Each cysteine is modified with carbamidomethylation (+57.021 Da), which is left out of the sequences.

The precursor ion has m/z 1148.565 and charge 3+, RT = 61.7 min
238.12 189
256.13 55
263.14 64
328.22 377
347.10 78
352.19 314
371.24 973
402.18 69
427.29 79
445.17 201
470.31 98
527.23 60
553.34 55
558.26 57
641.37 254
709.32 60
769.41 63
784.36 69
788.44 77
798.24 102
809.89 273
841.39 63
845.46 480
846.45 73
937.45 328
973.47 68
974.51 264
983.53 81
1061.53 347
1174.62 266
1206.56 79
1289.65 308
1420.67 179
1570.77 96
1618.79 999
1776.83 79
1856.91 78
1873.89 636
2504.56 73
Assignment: TLLVTDSGPVADCLQPSAPTMDLSEGFGNVPVR (prob. 99%)
Modifications: only the fixed ones; Formula: C148H239N39O51S2; Monoisotopic mass: 3442.6749 Da; Share of listed intensity explained: 87%; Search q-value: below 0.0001; Protein: Lipoprotein (MXAN_3103, Q1D7R7); Order not shown by the fragments: T1-L3, T5-V10, A11-Q15, S17-A18, P19-T20, G28-N29, P31-R33
Annotation:
- 1618.79: y15
- 371.24: y3
- 1873.89: y18
- 845.46: y8
- 328.22: b3
- 1061.53: y10
- 937.45: y18++
- 1289.65: y12
- 809.89: y15++
- 1174.62: y11
- 974.51: y9
- 641.37: y6
- 445.17: int. PTMD
- 238.12: int. PSA-H2O
- 1420.67: y13
- 470.31: y4
- 1570.77: b15
- 983.53: b10
- 427.29: b4
- 1776.83: y17
- 347.10: int. ADC
- 1856.91: y18-NH3
- 788.44: y7
- 402.18: int. CLQ
- 769.41: b8-H2O
- 558.26: int. PTMDL
- 256.13: int. PSA

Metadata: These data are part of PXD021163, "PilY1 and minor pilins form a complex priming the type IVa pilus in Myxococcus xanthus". Species: Myxococcus xanthus DK 1622. Sample conditions: strain: DK1622 derivative. Digestion enzyme: trypsin. Run on Q Exactive.